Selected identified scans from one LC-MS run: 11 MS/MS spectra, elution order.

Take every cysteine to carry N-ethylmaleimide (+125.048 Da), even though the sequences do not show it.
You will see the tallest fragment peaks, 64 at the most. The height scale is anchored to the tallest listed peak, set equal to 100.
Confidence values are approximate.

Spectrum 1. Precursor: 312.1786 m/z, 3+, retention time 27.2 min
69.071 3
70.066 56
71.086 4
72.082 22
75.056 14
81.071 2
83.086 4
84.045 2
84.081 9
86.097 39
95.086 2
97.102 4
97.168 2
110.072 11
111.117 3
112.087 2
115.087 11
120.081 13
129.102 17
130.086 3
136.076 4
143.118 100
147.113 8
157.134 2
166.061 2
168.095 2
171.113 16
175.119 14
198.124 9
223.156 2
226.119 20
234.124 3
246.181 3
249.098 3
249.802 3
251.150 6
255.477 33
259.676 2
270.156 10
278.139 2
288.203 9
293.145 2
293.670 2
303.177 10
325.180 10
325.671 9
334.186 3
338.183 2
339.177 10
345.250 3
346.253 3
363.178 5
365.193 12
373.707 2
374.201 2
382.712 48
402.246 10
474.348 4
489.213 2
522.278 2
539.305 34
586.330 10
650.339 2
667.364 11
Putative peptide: GIPQHVQR
Match probability: 99%
Lower-ranked matches: none close
Bond coverage: 6 of 7 | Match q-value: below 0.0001 | Precursor neutral mass: 933.514 Da | Order not fixed by the main ion series: G1-I2
Fragment ions: 70.066: immonium P, 72.082: immonium V, 84.045: immonium Q-NH3, 86.097: immonium L/I, 110.072: immonium H, 112.087: immonium R-NH3, 143.118: a2, 171.113: b2, 175.119: y1, 198.124: internal-PQ-CO, 226.119: internal-PQ, 255.477: y6^3, 270.156: y4^2, 303.177: y2, 325.671: y5-NH3^2, 334.186: y5^2, 363.178: internal-PQH, 365.193: internal-QHV, 374.201: y6-NH3^2, 382.712: y6^2, 402.246: y3, 522.278: y4-NH3, 539.305: y4, 650.339: y5-NH3, 667.364: y5

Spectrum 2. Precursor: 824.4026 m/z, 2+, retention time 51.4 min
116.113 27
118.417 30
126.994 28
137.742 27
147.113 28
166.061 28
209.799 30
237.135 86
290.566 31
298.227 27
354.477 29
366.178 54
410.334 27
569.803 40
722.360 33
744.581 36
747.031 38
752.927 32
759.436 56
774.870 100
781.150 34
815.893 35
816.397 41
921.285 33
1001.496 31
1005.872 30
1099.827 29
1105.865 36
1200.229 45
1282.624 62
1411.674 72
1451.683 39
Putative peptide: VHEATEGSIREYEK
Match probability: 90%
Lower-ranked matches: none close
Bond coverage: 4 of 13 | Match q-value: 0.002 | Precursor neutral mass: 1646.791 Da | Order not fixed by the main ion series: A4-E13
Fragment ions: 147.113: y1, 237.135: b2, 366.178: b3, 774.870: y13^2, 815.893: p-NH3^2, 816.397: p-NH3^2 13C, 1282.624: y11, 1411.674: y12

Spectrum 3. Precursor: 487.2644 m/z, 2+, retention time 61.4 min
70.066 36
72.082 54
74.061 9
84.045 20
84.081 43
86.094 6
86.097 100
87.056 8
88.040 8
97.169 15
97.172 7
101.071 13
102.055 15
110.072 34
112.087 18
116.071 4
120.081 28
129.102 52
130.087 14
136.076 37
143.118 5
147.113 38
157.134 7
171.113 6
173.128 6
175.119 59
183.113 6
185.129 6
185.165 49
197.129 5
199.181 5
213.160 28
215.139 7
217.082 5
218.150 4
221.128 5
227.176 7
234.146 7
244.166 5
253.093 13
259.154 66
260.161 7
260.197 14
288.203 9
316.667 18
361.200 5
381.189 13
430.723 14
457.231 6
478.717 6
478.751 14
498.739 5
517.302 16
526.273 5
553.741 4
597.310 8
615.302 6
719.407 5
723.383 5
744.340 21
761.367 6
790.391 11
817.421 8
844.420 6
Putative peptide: LVEDWRR
Match probability: 95%
Lower-ranked matches: none close
Bond coverage: 5 of 6 | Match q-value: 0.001 | Precursor neutral mass: 972.514 Da | Order not fixed by the main ion series: W5-R6
Fragment ions: 72.082: immonium V, 84.045: immonium E-H2O, 86.097: immonium L/I, 88.040: immonium D, 102.055: immonium E, 112.087: immonium R-NH3, 175.119: y1, 185.165: a2, 213.160: b2, 316.667: y4^2, 381.189: y5^2, 430.723: y6^2, 457.231: b4, 478.751: p-NH3^2, 517.302: y3, 615.302: y4-NH3, 744.340: y5-NH3, 761.367: y5

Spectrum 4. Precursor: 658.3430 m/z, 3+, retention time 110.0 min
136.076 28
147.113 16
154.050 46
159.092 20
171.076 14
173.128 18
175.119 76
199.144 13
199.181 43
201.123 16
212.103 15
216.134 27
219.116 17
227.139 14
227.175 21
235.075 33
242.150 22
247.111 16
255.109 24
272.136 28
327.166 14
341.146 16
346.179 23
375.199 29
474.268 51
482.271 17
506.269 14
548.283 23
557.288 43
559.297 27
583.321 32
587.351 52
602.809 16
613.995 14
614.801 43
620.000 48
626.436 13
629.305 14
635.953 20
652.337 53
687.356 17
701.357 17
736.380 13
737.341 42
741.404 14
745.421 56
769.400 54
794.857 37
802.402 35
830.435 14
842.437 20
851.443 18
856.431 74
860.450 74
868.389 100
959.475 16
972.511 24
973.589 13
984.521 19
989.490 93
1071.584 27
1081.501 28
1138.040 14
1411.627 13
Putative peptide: DRPLTWSKEDSALVAER
Match probability: 99%
Lower-ranked matches: none close
Bond coverage: 13 of 16 | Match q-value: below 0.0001 | Precursor neutral mass: 1972.007 Da | Order not fixed by the main ion series: P3-L4, S11-A12, A15-E16
Fragment ions: 159.092: immonium W, 175.119: y1, 216.134: internal-SK, 255.109: b2-NH3, 272.136: b2, 375.199: y3, 474.268: y4, 482.271: b4, 548.283: b9-H2O^2, 557.288: b9^2, 559.297: y10^2, 583.321: b5, 587.351: y5, 602.809: y11^2, 614.801: b10^2, 620.000: y16^3, 652.337: p-H2O^3, 741.404: a6, 745.421: y7, 769.400: b6, 842.437: y8-H2O, 851.443: y15^2, 856.431: b7, 860.450: y8, 984.521: b8, 989.490: y9

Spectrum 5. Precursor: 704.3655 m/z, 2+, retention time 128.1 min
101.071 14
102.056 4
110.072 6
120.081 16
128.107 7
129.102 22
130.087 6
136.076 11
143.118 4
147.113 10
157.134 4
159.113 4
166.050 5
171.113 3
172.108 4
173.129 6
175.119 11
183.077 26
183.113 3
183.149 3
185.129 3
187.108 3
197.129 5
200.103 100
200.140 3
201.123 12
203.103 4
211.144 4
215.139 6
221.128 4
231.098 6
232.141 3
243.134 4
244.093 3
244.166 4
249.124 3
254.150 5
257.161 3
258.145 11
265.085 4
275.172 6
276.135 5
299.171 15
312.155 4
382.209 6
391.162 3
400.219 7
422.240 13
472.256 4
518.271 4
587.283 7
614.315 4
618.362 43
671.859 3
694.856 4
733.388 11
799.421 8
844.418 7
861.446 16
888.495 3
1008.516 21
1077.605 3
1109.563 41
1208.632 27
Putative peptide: AQVTFQDPVFQK
Match probability: 99%
Lower-ranked matches: none close
Bond coverage: 9 of 11 | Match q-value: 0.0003 | Precursor neutral mass: 1406.716 Da | Order not fixed by the main ion series: A1-Q2, P8-V9
Fragment ions: 101.071: immonium Q, 120.081: immonium F, 129.102: y1-H2O, 130.087: y1-NH3, 147.113: y1, 172.108: a2, 173.129: internal-VT-CO, 183.077: b2-NH3, 183.113: internal-VT-H2O, 197.129: internal-PV, 200.103: b2, 201.123: internal-VT, 221.128: internal-TF-CO, 244.093: internal-QD, 249.124: internal-TF, 257.161: y2-H2O, 258.145: y2-NH3, 275.172: y2, 276.135: internal-FQ, 299.171: b3, 312.155: internal-DPV, 382.209: b4-H2O, 391.162: internal-FQD, 400.219: b4, 422.240: y3, 472.256: internal-PVFQ, 618.362: y5, 733.388: y6, 844.418: y7-NH3, 861.446: y7, 1008.516: y8, 1109.563: y9, 1208.632: y10

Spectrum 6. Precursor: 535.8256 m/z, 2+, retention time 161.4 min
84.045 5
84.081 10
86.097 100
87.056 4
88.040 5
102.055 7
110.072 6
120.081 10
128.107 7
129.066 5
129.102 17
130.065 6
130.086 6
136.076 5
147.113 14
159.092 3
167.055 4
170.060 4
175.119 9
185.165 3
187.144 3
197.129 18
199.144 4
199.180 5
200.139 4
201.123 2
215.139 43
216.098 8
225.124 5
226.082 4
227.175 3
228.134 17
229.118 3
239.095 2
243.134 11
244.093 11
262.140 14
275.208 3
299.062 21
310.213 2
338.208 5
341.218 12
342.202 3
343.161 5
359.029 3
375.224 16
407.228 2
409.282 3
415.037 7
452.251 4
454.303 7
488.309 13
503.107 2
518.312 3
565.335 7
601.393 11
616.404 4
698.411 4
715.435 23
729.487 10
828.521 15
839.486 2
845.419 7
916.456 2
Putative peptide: EIINLIIDK
Match probability: 99%
Lower-ranked matches: none close
Bond coverage: 7 of 8 | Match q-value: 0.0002 | Precursor neutral mass: 1069.637 Da | Order not fixed by the main ion series: E1-I2
Fragment ions: 84.045: immonium E-H2O, 84.081: immonium K-NH3, 86.097: immonium L/I, 87.056: immonium N, 88.040: immonium D, 102.055: a1, 129.102: y1-H2O, 130.086: y1-NH3, 147.113: y1, 199.180: internal-II-CO, 200.139: internal-IN-CO, 201.123: internal-ID-CO, 215.139: a2, 225.124: b2-H2O, 227.175: internal-II, 228.134: internal-IN, 229.118: internal-ID, 243.134: b2, 262.140: y2, 338.208: b3-H2O, 341.218: internal-IIN, 342.202: internal-IID, 375.224: y3, 452.251: b4-H2O, 454.303: internal-IINL, 488.309: y4, 565.335: b5-H2O, 601.393: y5, 698.411: y6-NH3, 715.435: y6, 828.521: y7

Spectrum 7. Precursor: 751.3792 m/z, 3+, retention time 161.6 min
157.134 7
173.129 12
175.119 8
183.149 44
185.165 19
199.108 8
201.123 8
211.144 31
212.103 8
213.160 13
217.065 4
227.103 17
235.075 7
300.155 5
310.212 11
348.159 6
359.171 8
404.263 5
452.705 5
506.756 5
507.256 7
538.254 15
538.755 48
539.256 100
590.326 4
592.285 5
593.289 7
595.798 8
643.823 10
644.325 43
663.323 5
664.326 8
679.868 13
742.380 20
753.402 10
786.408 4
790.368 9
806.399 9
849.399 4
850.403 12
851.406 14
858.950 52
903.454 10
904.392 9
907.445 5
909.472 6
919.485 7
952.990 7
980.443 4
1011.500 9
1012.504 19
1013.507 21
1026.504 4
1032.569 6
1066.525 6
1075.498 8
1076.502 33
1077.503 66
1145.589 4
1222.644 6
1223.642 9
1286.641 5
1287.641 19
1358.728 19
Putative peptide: SLM(+15.99)STPNFPTQLITDADKTR
Match probability: 99%
Lower-ranked matches: none close
Bond coverage: 12 of 19 | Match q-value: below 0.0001 | Precursor neutral mass: 2251.116 Da | Order not fixed by the main ion series: S1-L2, P6-N7, P9-Q11, T14-D15, A16-D17, K18-T19
Fragment ions: 173.129: a2, 175.119: y1, 201.123: b2, 348.159: b3, 404.263: y3, 590.326: y5, 679.868: y12^2, 753.402: y13^2, 806.399: y7, 858.950: y15^2, 909.472: y16^2, 919.485: y8, 952.990: y17^2, 1026.504: y18^2, 1032.569: y9, 1358.728: y12

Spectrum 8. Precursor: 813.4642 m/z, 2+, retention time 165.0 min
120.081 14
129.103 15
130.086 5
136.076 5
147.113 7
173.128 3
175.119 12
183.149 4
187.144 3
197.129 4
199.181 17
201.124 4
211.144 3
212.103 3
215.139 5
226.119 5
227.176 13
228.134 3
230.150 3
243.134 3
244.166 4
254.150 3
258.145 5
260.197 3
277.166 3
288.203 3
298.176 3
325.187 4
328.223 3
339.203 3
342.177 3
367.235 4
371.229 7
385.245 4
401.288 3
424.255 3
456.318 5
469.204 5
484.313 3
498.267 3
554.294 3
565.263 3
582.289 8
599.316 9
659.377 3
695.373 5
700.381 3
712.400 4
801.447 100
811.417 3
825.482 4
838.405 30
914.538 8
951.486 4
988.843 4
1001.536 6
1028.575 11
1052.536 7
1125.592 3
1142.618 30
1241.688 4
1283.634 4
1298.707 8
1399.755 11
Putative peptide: LITGVNNIPTSDILR
Match probability: 99%
Lower-ranked matches: none close
Bond coverage: 10 of 14 | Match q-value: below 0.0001 | Precursor neutral mass: 1624.914 Da | Order not fixed by the main ion series: P9-D12
Fragment ions: 175.119: y1, 183.149: internal-IP-CO, 187.144: internal-IT-CO, 197.129: internal-IT-H2O, 199.181: a2, 211.144: internal-IP, 215.139: internal-IT, 227.176: b2, 228.134: internal-NI, 258.145: internal-TGV, 288.203: y2, 325.187: internal-NIP, 328.223: b3, 342.177: internal-NNI, 367.235: b4-H2O, 371.229: internal-ITGV, 385.245: b4, 401.288: y3, 456.318: a5, 484.313: b5, 695.373: b7-NH3, 700.381: y13^2, 712.400: b7, 801.447: y7, 825.482: b8, 914.538: y8, 1028.575: y9, 1125.592: y10-NH3, 1142.618: y10, 1241.688: y11, 1298.707: y12, 1399.755: y13

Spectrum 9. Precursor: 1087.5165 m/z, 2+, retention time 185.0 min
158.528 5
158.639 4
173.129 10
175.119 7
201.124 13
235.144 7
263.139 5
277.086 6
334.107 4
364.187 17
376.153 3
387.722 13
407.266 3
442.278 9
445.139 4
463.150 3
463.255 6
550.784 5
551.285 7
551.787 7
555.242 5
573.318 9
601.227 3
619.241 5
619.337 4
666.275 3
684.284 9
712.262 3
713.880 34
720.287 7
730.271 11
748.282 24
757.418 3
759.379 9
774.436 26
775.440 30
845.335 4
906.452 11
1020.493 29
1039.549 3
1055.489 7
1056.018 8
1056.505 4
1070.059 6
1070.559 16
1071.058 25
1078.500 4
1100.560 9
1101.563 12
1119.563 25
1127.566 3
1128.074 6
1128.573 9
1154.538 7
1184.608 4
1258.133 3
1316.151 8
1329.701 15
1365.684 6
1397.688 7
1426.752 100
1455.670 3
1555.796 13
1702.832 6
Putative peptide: VGEGEM(+15.99)EPPIVNFGEMGPIR
Match probability: 99%
Lower-ranked matches: none close
Bond coverage: 11 of 19 | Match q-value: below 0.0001 | Precursor neutral mass: 2173.018 Da | Order not fixed by the main ion series: V1-E5, P9-I10, G14-E15, G17-I19
Fragment ions: 175.119: y1, 277.086: internal-EM(+15.99), 334.107: internal-GEM(+15.99), 407.266: internal-PPIV, 442.278: y4, 463.150: internal-EGEM(+15.99), 551.285: y10-H2O^2, 551.787: y10-H2O^2 13C, 555.242: b6-CH4SO, 573.318: y5, 601.227: b6-H2O, 619.241: b6, 684.284: b7-CH4SO, 713.880: y13^2, 720.287: a7, 730.271: b7-H2O, 748.282: b7, 759.379: y7, 845.335: b8, 906.452: y8, 1020.493: y9, 1119.563: y10, 1154.538: b11, 1329.701: y12, 1426.752: y13, 1555.796: y14, 1702.832: y15

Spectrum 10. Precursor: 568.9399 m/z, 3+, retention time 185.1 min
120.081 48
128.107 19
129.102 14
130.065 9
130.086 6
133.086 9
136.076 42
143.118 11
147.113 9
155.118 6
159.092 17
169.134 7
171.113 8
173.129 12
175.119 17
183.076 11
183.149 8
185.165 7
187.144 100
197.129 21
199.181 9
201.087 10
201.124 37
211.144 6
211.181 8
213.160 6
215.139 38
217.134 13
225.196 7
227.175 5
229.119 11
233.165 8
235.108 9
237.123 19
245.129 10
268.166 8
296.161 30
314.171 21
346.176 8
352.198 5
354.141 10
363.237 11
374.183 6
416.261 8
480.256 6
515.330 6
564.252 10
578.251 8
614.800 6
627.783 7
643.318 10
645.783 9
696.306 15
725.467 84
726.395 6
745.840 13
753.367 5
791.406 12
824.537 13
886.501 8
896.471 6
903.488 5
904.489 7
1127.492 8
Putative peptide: TLVTYMQDHLEHFA
Match probability: 99%
Lower-ranked matches: none close
Bond coverage: 7 of 13 | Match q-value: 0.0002 | Precursor neutral mass: 1703.798 Da | Order not fixed by the main ion series: T1-L2, M6-D8, H9-E11, F13-A14
Fragment ions: 120.081: immonium F, 136.076: immonium Y, 187.144: a2, 197.129: b2-H2O, 215.139: b2, 237.123: y2, 374.183: y3, 564.252: y9^2, 645.783: y10^2, 696.306: y11^2, 745.840: y12^2, 753.367: y6, 1127.492: y9

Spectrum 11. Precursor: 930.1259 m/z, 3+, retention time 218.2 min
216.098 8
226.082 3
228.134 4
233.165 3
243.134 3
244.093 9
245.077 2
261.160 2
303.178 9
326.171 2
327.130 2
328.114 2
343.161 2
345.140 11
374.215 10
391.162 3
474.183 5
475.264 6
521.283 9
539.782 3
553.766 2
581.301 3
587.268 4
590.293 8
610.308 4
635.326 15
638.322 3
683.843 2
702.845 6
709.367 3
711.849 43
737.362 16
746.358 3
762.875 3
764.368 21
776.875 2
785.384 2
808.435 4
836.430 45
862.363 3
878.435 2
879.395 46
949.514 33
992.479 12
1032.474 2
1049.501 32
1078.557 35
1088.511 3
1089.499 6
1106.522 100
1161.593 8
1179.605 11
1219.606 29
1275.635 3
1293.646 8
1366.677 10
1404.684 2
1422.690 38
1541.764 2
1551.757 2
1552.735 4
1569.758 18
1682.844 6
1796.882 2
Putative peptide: (-17.03)-QLLHDFVLETNEFLGGLDENFAQR
Match probability: 99%
Lower-ranked matches: none close
Bond coverage: 19 of 23 | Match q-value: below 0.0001 | Precursor neutral mass: 2787.356 Da | Order not fixed by the main ion series: Q1-H4, Q23-R24
Fragment ions: 216.098: internal-TN, 226.082: internal-NE-H2O, 228.134: internal-LGG, 233.165: internal-FL-CO, 243.134: internal-LE, 244.093: internal-NE, 245.077: internal-DE, 261.160: internal-FL, 303.178: y2, 327.130: internal-ETN-H2O, 343.161: internal-GGLD, 345.140: internal-ETN, 374.215: y3, 391.162: internal-NEF, 474.183: internal-ETNE, 475.264: b4, 521.283: y4, 539.782: b9^2, 553.766: y10^2, 581.301: b10-H2O^2, 590.293: b5, 610.308: y11^2, 635.326: y5, 638.322: b11-H2O^2, 683.843: y12^2, 702.845: b12-H2O^2, 709.367: a6, 711.849: b12^2, 737.362: b6, 746.358: y6-H2O, 764.368: y6, 776.875: b13-NH3^2, 785.384: b13^2, 808.435: a7, 836.430: b7, 862.363: y7-NH3, 879.395: y7, 949.514: b8, 992.479: y8, 1032.474: y9-NH3, 1049.501: y9, 1078.557: b9, 1088.511: y10-H2O, 1089.499: y10-NH3, 1106.522: y10, 1161.593: b10-H2O, 1179.605: b10, 1219.606: y11, 1275.635: b11-H2O, 1293.646: b11, 1366.677: y12, 1404.684: b12-H2O, 1422.690: b12, 1541.764: a13, 1551.757: b13-H2O, 1552.735: b13-NH3, 1569.758: b13, 1682.844: b14, 1796.882: b16

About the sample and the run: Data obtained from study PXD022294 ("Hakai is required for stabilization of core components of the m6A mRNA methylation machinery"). organism=Drosophila melanogaster. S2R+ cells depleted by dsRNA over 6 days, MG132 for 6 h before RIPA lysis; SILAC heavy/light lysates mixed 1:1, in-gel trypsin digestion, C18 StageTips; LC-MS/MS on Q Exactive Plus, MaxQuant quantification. Sample conditions: strain: S2R+; material: cells; genotype: control knockdown (lacZ dsRNA). The protein sample was treated with trypsin for digestion. Acquisition: HCD on Q Exactive Plus.